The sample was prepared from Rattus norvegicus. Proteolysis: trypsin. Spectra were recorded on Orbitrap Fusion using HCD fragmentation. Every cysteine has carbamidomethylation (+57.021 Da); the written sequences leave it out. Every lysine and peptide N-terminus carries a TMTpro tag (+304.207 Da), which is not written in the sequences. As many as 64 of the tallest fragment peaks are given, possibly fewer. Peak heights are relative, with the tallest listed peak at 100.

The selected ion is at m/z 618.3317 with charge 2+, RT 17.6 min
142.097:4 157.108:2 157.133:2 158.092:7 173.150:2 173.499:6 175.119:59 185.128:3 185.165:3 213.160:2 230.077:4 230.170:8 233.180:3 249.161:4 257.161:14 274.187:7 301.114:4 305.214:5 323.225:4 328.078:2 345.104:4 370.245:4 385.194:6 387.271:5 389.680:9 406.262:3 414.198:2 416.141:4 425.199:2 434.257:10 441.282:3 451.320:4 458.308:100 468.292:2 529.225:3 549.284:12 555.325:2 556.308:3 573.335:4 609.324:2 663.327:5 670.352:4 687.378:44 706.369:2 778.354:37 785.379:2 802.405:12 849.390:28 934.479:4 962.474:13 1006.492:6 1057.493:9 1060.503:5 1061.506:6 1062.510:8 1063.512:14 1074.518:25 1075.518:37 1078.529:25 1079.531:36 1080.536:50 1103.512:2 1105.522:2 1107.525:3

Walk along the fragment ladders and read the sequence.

Precursor: m/z 618.3317; charge: 2+; neutral mass: 1234.649 Da.

y ions read from the C-terminal end; the starting point is water plus a proton (19.018):
y1 175.119: +156.101 = R
y2 274.187: +99.068 = V
y3 387.271: +113.084 = L/I
y4 458.308: +71.037 = A
y5 573.335: +115.027 = D
y6 687.378: +114.043 = N
y7 802.405: +115.027 = D
Beyond the last y ion, up to the whole peptide (MH+): 433.25 = E with the terminal +304.21

b series read N-terminus first; origin at a proton (1.007):
b1 434.257: +433.250 = E with the terminal +304.21
b2 549.284: +115.027 = D
b3 663.327: +114.043 = N
b4 778.354: +115.027 = D
b5 849.390: +71.036 = A
b6 962.474: +113.084 = L/I
MH+ less water exceeds the last b ion by 255.17, corresponding to possibly R + V

The peptide matched here is EDNDALVR; its mass is calculated as 1234.648 Da. These steps cannot tell L from I.

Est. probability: 0.99
Assigned peaks: 175.119 [y1], 274.187 [y2], 387.271 [y3], 458.308 [y4], 573.335 [y5], 687.378 [y6], 802.405 [y7], 434.257 [b1], 549.284 [b2], 663.327 [b3], 778.354 [b4], 849.390 [b5], 962.474 [b6], 157.108 [y1-H2O], 158.092 [y1-NH3], 257.161 [y2-NH3], 370.245 [y3-NH3], 441.282 [y4-NH3], 555.325 [y5-H2O], 556.308 [y5-NH3], 670.352 [y6-NH3], 785.379 [y7-NH3], 406.262 [a1], 934.479 [a6], 609.324 [precursor-H2O++], 157.133 [int AL-CO], 185.128 [int AL], 185.165 [int LV-CO], 213.160 [int LV], 230.077 [int DN], 301.114 [int NDA], 345.104 [int DND], 414.198 [int NDAL], 416.141 [int DNDA], 305.214 [intact tag]